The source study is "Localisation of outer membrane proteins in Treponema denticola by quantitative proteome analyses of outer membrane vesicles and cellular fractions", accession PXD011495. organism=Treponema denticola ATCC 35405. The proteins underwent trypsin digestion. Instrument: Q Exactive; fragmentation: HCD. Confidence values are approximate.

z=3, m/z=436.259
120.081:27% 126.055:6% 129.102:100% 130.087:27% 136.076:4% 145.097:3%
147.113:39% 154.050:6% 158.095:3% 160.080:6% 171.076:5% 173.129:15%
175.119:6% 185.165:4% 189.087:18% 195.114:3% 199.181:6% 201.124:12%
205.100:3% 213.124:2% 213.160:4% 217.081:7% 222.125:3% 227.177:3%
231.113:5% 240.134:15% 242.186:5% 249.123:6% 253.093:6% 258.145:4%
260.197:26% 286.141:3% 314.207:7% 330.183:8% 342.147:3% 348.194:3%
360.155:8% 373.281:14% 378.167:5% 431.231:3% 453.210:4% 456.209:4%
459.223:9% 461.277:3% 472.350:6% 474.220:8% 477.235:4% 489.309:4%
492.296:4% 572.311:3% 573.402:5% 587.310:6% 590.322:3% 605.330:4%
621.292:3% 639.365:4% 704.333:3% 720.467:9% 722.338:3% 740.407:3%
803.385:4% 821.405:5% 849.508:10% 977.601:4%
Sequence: ISEKEFTVLLK
How sure: almost certain
Lower-ranked matches: -
PTMs: none | Calculated monoisotopic mass: 1305.7544 Da | Matched intensity: 65% | Cleavages seen: 9 of 10 | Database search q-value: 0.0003 | From protein: UPF0033 domain-containing protein (TDE_0677, Q73PW8) | Organism: Treponema denticola
Peak annotations:
mz,ion
120.081,imm F
129.102,y1-H2O
130.087,y1-NH3
147.113,y1
173.129,a2
201.124,b2
242.186,y2-H2O
260.197,y2
314.207,int(TVL)
330.183,int(FTV-H2O)
348.194,int(FTV)
360.155,int(EFT-H2O)
373.281,y3
378.167,int(EFT)
461.277,int(FTVL)
472.350,y4
474.220,int(SEKE)
477.235,int(EFTV)
489.309,y8(2+)
573.402,y5
587.310,b5
720.467,y6
849.508,y7
977.601,y8